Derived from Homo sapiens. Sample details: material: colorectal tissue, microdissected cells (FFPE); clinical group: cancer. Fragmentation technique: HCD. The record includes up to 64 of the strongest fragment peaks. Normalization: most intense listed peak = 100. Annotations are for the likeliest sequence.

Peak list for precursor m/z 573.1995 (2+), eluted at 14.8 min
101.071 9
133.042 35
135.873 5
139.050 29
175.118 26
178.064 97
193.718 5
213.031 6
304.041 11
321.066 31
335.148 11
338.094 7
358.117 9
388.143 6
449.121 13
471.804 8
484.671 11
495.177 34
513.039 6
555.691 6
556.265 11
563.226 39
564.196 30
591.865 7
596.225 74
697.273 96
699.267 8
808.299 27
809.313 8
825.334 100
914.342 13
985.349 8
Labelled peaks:
- 175.118: y1
- 335.148: y2
- 495.177: y3
- 596.225: y4
- 697.273: y5
- 825.334: y6
- 985.349: y7
- 321.066: b2
- 449.121: b3
- 808.299: y6-17
- 484.671: y7-17^2
- 133.042: a1
- 564.196: parent-18^2
- 101.071: Imm-Q
Candidates, best first:
- C[Carbamidomethyl]C[Carbamidomethyl]QTTC[Carbamidomethyl]C[Carbamidomethyl]R (prob. 0.99)
Mods: carbamidomethylation on C1, carbamidomethylation on C2, carbamidomethylation on C6 and carbamidomethylation on C7; Calculated monoisotopic mass: 1144.3882 Da; Error: -3.3 ppm; Share of listed intensity explained: 64%; Cleavages seen: 7 of 7; Precursor neutral mass: 1144.384 Da; Order not fixed by the main ion series: none